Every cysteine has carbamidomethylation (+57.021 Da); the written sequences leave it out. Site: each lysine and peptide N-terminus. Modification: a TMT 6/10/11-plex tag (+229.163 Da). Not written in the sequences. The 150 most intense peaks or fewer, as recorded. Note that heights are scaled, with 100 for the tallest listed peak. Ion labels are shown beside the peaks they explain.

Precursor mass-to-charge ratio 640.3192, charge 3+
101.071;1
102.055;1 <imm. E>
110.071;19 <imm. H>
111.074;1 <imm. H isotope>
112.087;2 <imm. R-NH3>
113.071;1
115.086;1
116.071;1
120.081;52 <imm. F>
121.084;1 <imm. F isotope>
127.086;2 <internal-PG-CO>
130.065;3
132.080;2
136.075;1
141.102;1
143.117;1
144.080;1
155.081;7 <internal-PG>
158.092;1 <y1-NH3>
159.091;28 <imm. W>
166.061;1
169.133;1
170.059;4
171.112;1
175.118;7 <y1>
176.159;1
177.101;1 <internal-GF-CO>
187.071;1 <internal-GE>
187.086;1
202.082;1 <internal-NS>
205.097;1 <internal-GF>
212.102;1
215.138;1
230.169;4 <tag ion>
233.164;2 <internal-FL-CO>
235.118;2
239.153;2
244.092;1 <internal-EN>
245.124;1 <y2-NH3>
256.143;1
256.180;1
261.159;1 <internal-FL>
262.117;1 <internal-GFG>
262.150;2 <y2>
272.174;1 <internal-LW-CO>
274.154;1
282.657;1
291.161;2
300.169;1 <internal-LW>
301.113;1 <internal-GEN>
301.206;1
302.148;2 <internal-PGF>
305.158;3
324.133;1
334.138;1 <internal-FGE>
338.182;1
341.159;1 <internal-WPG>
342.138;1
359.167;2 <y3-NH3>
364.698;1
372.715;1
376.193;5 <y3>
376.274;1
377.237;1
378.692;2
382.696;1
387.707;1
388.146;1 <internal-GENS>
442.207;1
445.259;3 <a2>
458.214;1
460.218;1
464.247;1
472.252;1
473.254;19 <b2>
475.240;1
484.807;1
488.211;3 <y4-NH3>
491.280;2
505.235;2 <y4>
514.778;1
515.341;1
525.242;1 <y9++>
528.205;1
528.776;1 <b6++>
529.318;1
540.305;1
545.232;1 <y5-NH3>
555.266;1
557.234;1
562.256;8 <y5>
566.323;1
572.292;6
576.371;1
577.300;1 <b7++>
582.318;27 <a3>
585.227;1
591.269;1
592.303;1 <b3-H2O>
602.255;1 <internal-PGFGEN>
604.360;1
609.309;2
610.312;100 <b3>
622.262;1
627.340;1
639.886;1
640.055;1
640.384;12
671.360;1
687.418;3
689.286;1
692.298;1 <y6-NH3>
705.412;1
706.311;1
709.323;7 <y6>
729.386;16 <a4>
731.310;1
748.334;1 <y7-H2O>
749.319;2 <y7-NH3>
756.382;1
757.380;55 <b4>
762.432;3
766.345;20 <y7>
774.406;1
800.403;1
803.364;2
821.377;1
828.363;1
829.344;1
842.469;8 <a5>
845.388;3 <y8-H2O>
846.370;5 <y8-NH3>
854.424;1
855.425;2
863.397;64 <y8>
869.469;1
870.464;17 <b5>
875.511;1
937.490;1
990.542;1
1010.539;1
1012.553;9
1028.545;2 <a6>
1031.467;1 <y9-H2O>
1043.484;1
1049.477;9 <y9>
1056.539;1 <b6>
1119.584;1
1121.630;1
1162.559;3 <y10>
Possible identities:
#1 NEHFLWPGFGENSR	confident
Modifications: only the fixed ones
Elemental formula: C85[13C]4H124N23[15N]O24
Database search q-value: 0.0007
Protein: phosphoenolpyruvate carboxykinase (GTP) (NEMVEDRAFT_v1g166166, A7S416)
Species: Nematostella vectensis
Observed mass: 1917.936 Da

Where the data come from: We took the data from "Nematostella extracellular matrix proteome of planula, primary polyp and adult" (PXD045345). Taxon: Nematostella vectensis. Conditions of this sample: material: decellularized mesoglea (extracellular matrix). Protein digestion was performed with trypsin. These spectra were measured on Q Exactive.